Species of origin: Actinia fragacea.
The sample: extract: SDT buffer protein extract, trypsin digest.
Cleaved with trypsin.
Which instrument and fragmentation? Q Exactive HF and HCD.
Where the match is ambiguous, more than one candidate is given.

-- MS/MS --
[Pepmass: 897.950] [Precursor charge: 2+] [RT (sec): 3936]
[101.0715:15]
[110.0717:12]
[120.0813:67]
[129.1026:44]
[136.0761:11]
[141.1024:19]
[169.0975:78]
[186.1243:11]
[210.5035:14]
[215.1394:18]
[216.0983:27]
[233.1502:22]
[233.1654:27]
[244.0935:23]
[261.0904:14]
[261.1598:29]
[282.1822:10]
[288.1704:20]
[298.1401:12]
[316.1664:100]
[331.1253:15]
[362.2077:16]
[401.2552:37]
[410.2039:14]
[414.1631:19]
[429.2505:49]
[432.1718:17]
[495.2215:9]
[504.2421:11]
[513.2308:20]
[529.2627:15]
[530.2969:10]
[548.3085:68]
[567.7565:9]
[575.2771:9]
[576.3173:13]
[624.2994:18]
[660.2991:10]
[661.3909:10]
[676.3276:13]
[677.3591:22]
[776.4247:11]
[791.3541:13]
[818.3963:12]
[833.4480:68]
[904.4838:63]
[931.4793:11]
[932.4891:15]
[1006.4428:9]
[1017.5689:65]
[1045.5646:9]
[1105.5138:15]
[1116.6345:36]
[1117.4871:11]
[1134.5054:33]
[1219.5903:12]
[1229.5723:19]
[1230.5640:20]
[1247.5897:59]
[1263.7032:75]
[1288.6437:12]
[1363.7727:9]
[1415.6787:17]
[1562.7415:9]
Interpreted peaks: 233.1502 y_2; 548.3085 y_5; 661.3909 y_6; 529.2627 b_5; 676.3276 b_6; 791.3541 b_7; 1006.4428 b_9; 1134.5054 b_10; 567.7565 b_10^2; 1247.5897 b_11; 624.2994 b_11^2; 1415.6787 b_13; 1562.7415 b_14; 215.1394 y_2-H2O; 362.2077 y_3-H2O; 530.2969 y_5-H2O; 818.3963 y_14-NH3^2; 1117.4871 b_10-NH3; 1229.5723 b_11-H2O; 1230.5640 b_11-NH3; 1219.5903 a_11; 282.1822 int. LPA; 316.1664 int. PAF; 331.1253 int. DNT; 429.2505 int. LPAF; 101.0715 imm(Q); 120.0813 imm(F)
First choice: AAKEEFDNTQLPAFLT (0.99)
PTMs: none
Monoisotopic mass: 1793.8836 Da
Matched intensity: 42%
Bonds covered: 8 of 15
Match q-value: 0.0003
Protein: Uncharacterized protein LOC116290139 (LOC116290139, A0A6P8H980)
Position in protein: 344-359
Measured neutral mass: 1793.885 Da
Order not fixed by the main ion series: A1-E5, N8-T9, P12-A13, L15-T16